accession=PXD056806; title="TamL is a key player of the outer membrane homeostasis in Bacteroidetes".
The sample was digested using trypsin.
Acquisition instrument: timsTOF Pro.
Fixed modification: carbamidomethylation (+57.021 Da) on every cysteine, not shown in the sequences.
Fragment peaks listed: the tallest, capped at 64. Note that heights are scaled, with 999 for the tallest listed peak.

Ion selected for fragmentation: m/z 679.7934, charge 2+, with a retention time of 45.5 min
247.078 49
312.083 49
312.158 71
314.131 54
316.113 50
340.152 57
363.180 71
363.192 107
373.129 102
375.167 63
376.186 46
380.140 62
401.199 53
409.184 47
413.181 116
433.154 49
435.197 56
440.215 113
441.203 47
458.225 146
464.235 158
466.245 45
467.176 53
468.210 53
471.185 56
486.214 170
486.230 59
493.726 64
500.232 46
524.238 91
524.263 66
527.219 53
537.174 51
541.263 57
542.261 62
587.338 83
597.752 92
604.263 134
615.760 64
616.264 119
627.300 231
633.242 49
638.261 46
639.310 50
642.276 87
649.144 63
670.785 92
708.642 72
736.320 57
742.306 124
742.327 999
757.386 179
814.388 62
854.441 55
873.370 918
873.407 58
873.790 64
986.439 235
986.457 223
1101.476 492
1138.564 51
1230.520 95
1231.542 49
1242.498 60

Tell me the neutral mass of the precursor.
Neutral mass = 2 × (m/z − 1.00728) = 1357.572 Da.

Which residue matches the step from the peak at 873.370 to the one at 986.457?
Observed difference: 113.087. Matching residue: leucine or isoleucine (L/I). Residue mass: 113.084.

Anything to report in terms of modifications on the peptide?
No modification to report.

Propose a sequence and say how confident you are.
GAEDLMDYTSEK [firm]

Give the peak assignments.
316.113: internal-AED
363.192: y3
373.129: b4
458.225: a5
464.235: y4
467.176: internal-DYTS
468.210: b5-18
486.214: b5
493.726: y8^2+
615.760: y10^2+
627.300: y5
642.276: y11-18^2+
670.785: p-18^2+
742.327: y6
873.370: y7
986.457: y8
1101.476: y9
1230.520: y10